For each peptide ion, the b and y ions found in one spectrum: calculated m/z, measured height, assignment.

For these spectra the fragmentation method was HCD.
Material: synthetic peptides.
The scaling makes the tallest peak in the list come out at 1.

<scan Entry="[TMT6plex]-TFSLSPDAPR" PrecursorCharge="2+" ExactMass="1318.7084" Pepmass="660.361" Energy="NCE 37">
<MZ>175.119 272.172 331.218 343.209 478.286 495.256 555.289 565.318 642.321 678.402 755.405 765.434 842.437 977.514 989.505 1048.551</MZ>
<h>0.28 0.14 0.21 1.00 0.12 0.01 0.07 0.23 0.07 0.21 0.04 0.29 0.08 0.42 0.12 0.08</h>
<label>"y1" "y2" "b1" "y3" "b2" "y9^2+" "y5" "b3" "y6" "b4" "y7" "b5" "y8" "b7" "y9" "b8"</label>
</scan>

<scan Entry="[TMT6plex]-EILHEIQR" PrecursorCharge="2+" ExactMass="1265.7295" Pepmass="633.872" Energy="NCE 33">
<MZ>175.119 303.178 359.213 361.724 416.262 426.245 472.297 482.787 545.304 546.816 585.381 682.363 722.440 795.447 851.482 908.531 964.567 1092.625</MZ>
<h>0.96 0.07 0.74 0.36 0.66 1.00 0.53 0.44 0.21 0.42 0.74 0.43 0.36 0.48 0.84 0.60 0.36 0.32</h>
<label>"y1" "y2" "b1" "b4^2+" "y3" "b5^2+" "b2" "b6^2+" "y4" "b7^2+" "b3" "y5" "b4" "y6" "b5" "y7" "b6" "b7"</label>
</scan>

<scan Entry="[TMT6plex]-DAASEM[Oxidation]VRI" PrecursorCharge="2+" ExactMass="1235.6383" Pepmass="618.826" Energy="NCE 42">
<MZ>132.102 288.203 345.197 387.271 416.234 487.271 534.307 553.279 574.303 703.346 850.381 892.456 949.450</MZ>
<h>0.04 0.14 0.75 0.21 0.33 0.82 0.04 0.06 0.56 1.00 0.10 0.03 0.02</h>
<label>"y1" "y2" "b1" "y3" "b2" "b3" "y4" "b8^2+" "b4" "b5" "b6" "y8" "b7"</label>
</scan>

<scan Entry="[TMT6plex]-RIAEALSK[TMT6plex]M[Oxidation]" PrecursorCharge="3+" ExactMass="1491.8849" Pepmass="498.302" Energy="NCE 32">
<MZ>166.053 193.639 285.700 305.675 350.221 385.740 442.282 485.798 523.311 610.343 664.427 699.435 723.427 770.472 794.464 883.556 970.588</MZ>
<h>0.34 0.15 0.11 0.09 0.98 0.88 0.82 0.43 0.35 1.00 0.35 0.35 0.22 0.55 0.23 0.29 0.18</h>
<label>"y1" "b1^2+" "b3^2+" "y3^2+" "b4^2+" "b5^2+" "b6^2+" "b7^2+" "y2" "y3" "b8^2+" "b4" "y4" "b5" "y5" "b6" "b7"</label>
</scan>

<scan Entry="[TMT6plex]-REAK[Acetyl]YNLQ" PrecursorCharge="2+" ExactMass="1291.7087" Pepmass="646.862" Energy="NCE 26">
<MZ>147.076 260.160 374.203 378.732 386.271 460.264 515.314 517.285 573.827 586.351 756.457 919.520 1033.563 1146.647</MZ>
<h>0.03 0.05 0.01 0.04 0.03 0.04 0.03 0.58 1.00 0.03 0.04 0.03 0.07 0.03</h>
<label>"y1" "y2" "y3" "b4^2+" "b1" "b5^2+" "b2" "b6^2+" "b7^2+" "b3" "b4" "b5" "b6" "b7"</label>
</scan>

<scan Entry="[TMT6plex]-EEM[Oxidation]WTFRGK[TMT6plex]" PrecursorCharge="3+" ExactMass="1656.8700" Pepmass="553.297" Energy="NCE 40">
<MZ>295.203 359.213 368.737 376.276 419.261 433.297 488.255 512.300 635.291 736.467 837.514</MZ>
<h>0.05 0.41 0.67 0.21 0.10 1.00 0.62 0.23 0.18 0.03 0.08</h>
<label>"y3^2+" "b1" "y4^2+" "y1" "y5^2+" "y2" "b2" "y6^2+" "b3" "y4" "y5"</label>
</scan>

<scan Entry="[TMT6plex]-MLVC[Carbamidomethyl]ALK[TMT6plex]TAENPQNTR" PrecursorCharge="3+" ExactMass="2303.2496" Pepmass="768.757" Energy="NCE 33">
<MZ>175.119 276.167 361.211 390.210 474.295 573.363 615.321 637.890 688.414 694.378 723.932 729.364 733.394 750.920 786.439 788.454 804.431 845.475 858.406 866.454 915.988 917.515 929.444 958.031 972.530 1015.052 1030.491 1065.576</MZ>
<h>0.63 0.19 0.69 0.13 0.52 0.45 0.63 1.00 0.50 0.27 0.35 0.58 0.37 0.23 0.16 0.89 0.31 0.87 0.19 0.47 0.45 0.11 0.24 0.16 0.35 0.13 0.37 0.23</h>
<label>"y1" "y2" "b1" "y3" "b2" "b3" "y5" "b7^2+" "b8^2+" "y10^2+" "b9^2+" "y6" "b4" "y11^2+" "y12^2+" "b10^2+" "b5" "b11^2+" "y7" "y13^2+" "y14^2+" "b6" "y8" "b13^2+" "y15^2+" "b14^2+" "y9" "b15^2+"</label>
</scan>

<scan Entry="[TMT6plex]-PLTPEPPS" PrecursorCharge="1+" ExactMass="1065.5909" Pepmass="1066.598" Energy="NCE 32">
<MZ>203.103 300.155 327.223 440.307 526.251 541.355 627.298 638.407 767.450 864.503</MZ>
<h>0.05 0.30 0.02 0.43 0.02 1.00 0.03 0.01 0.89 0.06</h>
<label>"y2" "y3" "b1" "b2" "y5" "b3" "y6" "b4" "b5" "b6"</label>
</scan>

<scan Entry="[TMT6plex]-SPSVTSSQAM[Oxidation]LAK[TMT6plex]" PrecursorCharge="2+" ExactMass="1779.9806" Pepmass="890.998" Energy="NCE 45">
<MZ>317.202 376.276 414.255 447.313 501.287 560.397 600.355 701.403 788.435 875.467 1003.526 1074.563</MZ>
<h>1.00 0.63 0.03 0.48 0.48 0.23 0.35 0.23 0.15 0.14 0.17 0.11</h>
<label>"b1" "y1" "b2" "y2" "b3" "y3" "b4" "b5" "b6" "b7" "b8" "b9"</label>
</scan>